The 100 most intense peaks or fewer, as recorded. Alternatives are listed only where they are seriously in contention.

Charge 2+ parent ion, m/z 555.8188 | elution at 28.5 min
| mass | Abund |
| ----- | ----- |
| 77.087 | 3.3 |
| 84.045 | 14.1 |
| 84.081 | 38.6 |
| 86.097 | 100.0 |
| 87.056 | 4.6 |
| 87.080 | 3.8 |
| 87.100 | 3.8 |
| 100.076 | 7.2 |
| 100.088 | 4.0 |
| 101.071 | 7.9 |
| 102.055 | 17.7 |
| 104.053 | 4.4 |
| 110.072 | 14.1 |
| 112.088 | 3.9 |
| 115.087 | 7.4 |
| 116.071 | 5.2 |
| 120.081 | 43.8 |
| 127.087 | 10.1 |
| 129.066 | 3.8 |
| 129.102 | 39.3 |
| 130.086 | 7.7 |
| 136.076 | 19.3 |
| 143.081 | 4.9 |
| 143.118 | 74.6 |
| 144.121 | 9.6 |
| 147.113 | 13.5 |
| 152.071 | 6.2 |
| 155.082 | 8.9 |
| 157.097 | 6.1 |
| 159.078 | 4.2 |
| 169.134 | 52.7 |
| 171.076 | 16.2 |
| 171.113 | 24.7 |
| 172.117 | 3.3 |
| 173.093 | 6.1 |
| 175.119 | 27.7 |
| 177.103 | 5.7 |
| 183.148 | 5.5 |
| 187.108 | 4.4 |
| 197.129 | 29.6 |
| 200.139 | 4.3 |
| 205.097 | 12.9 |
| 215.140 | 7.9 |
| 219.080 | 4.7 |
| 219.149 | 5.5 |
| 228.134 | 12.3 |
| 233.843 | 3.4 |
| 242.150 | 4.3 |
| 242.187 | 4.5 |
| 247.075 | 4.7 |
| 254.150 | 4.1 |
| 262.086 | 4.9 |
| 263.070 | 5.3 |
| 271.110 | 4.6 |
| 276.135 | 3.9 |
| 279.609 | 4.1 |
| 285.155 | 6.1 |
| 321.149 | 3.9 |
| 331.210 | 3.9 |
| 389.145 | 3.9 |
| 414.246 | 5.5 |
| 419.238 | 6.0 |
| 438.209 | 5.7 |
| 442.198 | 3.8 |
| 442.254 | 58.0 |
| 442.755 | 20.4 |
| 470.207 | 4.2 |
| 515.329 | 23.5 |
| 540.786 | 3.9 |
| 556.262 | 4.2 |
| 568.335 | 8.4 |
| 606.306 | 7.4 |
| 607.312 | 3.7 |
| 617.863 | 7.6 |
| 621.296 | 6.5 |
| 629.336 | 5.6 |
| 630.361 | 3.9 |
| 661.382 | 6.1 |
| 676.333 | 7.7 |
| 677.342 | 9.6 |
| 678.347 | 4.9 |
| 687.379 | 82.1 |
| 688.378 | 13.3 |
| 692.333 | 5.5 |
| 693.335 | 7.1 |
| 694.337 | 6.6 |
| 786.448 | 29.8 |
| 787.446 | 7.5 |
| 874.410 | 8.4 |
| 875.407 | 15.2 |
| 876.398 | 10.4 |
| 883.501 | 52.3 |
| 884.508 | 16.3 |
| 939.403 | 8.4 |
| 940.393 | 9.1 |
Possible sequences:
- AGVPVGDALVGR 99%
Chemical formula: C48H83N15O15 | Mass error: +3.4 ppm | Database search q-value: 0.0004 | Organism: Anaerostipes caccae | Neutral mass: 1109.623 Da | Order taken from the database: A1-G2, A8-L9, V10-G11
Ions assigned:
y1+: 175.119
y3+: 331.210
y5+: 515.329
y6+: 630.361
y7+: 687.379
y8+: 786.448
y9+: 883.501
y9++: 442.254
b2+: 129.066
b3+: 228.134
a2+: 101.071
a3+: 200.139
internal GVP: 254.150
L/I immonium: 86.097
R-NH3 immonium: 112.088
L/I immonium isotope: 87.100
y9++ isotope: 442.755
y7+ isotope: 688.378
y8+ isotope: 787.446
y9+ isotope: 884.508

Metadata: Species listed for the study: Anaerostipes caccae and Pseudoramibacter alactolyticus. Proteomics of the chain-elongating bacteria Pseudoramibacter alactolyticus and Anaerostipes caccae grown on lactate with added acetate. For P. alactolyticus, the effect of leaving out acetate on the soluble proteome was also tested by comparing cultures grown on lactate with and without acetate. Mid-exponential cell pellets lysed by bead beating in deoxycholate/B-PER, TCA precipitation, reduction/alkylation, trypsin digestion, C18 tip cleanup; label-free nanoLC-MS/MS on Q Exactive, C18, positive mode, Top10 DDA. Conditions of this sample: material: cells; time: mid-exponential phase. Protein digestion was performed with trypsin. The peptide ions were fragmented by HCD; the mass spectrometer was Q Exactive.